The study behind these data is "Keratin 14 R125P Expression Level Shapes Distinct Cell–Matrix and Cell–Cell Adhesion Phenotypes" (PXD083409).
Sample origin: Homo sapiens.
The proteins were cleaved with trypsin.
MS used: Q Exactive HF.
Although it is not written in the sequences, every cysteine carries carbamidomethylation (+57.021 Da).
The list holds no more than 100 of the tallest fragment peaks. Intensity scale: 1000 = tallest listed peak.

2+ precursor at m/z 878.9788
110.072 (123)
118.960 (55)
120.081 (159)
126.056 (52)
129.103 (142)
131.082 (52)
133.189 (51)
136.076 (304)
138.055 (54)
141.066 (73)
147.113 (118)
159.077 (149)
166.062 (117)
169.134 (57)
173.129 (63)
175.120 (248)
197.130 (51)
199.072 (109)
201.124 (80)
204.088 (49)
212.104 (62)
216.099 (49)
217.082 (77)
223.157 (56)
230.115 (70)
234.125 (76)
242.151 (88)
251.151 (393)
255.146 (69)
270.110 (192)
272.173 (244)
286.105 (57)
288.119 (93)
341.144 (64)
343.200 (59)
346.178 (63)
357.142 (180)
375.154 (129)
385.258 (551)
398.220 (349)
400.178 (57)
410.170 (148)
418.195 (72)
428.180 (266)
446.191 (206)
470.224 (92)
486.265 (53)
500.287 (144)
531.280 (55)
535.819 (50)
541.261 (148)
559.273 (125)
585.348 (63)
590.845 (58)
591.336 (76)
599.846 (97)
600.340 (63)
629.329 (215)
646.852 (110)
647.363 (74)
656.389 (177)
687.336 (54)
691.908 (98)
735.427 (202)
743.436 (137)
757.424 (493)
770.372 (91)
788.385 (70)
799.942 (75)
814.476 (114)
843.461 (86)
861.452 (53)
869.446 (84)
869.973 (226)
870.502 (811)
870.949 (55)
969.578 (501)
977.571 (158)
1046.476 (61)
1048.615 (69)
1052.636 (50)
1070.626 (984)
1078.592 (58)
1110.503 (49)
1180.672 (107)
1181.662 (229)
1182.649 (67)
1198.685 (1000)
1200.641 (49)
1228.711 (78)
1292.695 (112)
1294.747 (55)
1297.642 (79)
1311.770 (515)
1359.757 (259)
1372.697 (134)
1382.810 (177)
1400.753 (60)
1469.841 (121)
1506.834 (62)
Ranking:
* ASESALQTVIKEDLPR, probability 99%
Mods: none; Precursor error: +3.6 ppm; Intensity explained: 69%; Cleavages seen: 15 of 15; Protein match: Laminin subunit alpha-3 (LAMA3, Q16787); Taxon: Homo sapiens; Observed mass: 1755.943 Da
Interpreted peaks:
175.120 → y1
272.173 → y2
385.258 → y3
500.287 → y4
629.329 → y5
757.424 → y6
870.502 → y7
969.578 → y8
1070.626 → y9
535.819 → y9(2+)
1198.685 → y10
599.846 → y10(2+)
1311.770 → y11
656.389 → y11(2+)
1382.810 → y12
691.908 → y12(2+)
1469.841 → y13
735.427 → y13(2+)
799.942 → y14(2+)
843.461 → y15(2+)
159.077 → b2
288.119 → b3
375.154 → b4
446.191 → b5
559.273 → b6
687.336 → b7
788.385 → b8
1372.697 → b13
255.146 → y2-17
1180.672 → y10-18
1181.662 → y10-17
590.845 → y10-18(2+)
591.336 → y10-17(2+)
1294.747 → y11-17
141.066 → b2-18
270.110 → b3-18
357.142 → b4-18
428.180 → b5-18
541.261 → b6-18
770.372 → b8-18
869.446 → b9-18
131.082 → a2
418.195 → a5
531.280 → a6
869.973 → prec-18(2+)
173.129 → int. TV-28
199.072 → int. SE-18
201.124 → int. TV
212.104 → int. QT-18
217.082 → int. SE
230.115 → int. QT
242.151 → int. LQ
343.200 → int. LQT